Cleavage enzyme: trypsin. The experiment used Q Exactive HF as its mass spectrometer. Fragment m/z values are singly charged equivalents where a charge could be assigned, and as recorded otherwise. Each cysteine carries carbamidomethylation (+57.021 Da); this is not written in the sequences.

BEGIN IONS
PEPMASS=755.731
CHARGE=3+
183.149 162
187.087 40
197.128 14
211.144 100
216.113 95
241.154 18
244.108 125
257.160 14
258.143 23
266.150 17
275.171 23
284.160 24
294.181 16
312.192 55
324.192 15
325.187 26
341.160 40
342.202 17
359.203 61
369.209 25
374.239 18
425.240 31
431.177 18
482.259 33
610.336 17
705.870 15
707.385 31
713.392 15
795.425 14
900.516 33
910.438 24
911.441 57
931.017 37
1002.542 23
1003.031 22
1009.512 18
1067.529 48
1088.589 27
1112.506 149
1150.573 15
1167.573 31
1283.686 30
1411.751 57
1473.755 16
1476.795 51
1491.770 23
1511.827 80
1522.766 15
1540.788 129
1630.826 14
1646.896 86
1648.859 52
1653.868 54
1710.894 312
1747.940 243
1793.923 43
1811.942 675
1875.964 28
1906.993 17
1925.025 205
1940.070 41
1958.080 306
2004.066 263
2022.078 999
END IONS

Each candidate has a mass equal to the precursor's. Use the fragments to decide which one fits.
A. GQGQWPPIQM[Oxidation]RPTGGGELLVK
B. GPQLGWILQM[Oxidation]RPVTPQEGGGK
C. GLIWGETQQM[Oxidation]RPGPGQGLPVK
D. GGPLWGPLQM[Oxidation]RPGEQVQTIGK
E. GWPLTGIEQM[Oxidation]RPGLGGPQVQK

Candidate E. Looking at matched b and y ions, we get 0 for A, 1 for B, 0 for C, 1 for D and 13 for E.

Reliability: high
Ion assignments: internal-PL-CO 183.149, internal-PL 211.144, a(2) 216.113, b(2) 244.108, y(2)-H2O 257.160, y(2)-NH3 258.143, y(2) 275.171, internal-PLT-H2O 294.181, internal-PLT 312.192, internal-PQV 325.187, b(3) 341.160, y(3) 374.239, b(7)-H2O 707.385, y(7) 713.392, y(19)-H2O(2+) 1002.542, y(19)-NH3(2+) 1003.031, b(10)-NH3 1112.506, y(12) 1283.686, y(13) 1411.751, y(14)-CH4SO 1476.795, y(14)-H2O 1522.766, y(14) 1540.788, y(16)-CH4SO 1646.896, y(15) 1653.868, y(16) 1710.894, y(17)-CH4SO 1747.940, y(17)-H2O 1793.923, y(17) 1811.942, y(18) 1925.025, y(19)-CH4SO 1958.080, y(19)-H2O 2004.066, y(19) 2022.078